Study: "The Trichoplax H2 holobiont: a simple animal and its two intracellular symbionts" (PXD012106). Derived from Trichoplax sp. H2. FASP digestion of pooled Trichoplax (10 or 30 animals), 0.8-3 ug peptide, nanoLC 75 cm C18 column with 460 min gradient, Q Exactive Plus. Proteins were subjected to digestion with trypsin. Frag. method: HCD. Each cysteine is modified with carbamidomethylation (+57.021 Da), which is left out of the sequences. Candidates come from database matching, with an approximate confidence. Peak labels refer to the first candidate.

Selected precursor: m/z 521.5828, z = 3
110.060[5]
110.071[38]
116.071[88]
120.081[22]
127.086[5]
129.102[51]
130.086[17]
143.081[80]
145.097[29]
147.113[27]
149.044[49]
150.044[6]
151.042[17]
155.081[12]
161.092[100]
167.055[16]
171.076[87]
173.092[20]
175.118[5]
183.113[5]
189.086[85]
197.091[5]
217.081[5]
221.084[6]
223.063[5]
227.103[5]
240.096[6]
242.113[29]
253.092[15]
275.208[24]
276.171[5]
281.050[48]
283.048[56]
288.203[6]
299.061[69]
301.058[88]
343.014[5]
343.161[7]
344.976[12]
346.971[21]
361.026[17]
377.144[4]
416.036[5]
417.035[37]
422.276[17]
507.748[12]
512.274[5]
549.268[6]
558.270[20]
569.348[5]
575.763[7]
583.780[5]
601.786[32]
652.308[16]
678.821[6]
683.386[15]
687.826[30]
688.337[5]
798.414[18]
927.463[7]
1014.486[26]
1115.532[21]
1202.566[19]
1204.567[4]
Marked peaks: y(1)+ (147.113), y(2)+ (275.208), y(3)+ (422.276), y(4)+ (569.348), y(5)+ (683.386), y(6)+ (798.414), y(7)+ (927.463), y(8)+ (1014.486), y(8)++ (507.748), y(9)+ (1115.532), y(9)++ (558.270), y(10)+ (1202.566), y(10)++ (601.786), y(11)++ (652.308), y(12)++ (687.826), b(2)+ (189.086), y(1)-H2O+ (129.102), y(1)-NH3+ (130.086), y(9)-H2O++ (549.268), y(12)-H2O++ (678.821), b(2)-H2O+ (171.076), b(3)-H2O+ (242.113), b(4)-H2O+ (343.161), a(2)+ (161.092), TA-CO internal (145.097), TA-H2O internal (155.081), TA internal (173.092), SE internal (217.081), FK internal (276.171), DNF internal (377.144), imm. F (120.081)
Proposed peptide: STATSTSEDNFFKK
Certainty: 99%
Share of listed intensity explained: 51%
Cleavages seen: 12 of 13
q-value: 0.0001
Precursor neutral mass: 1561.727 Da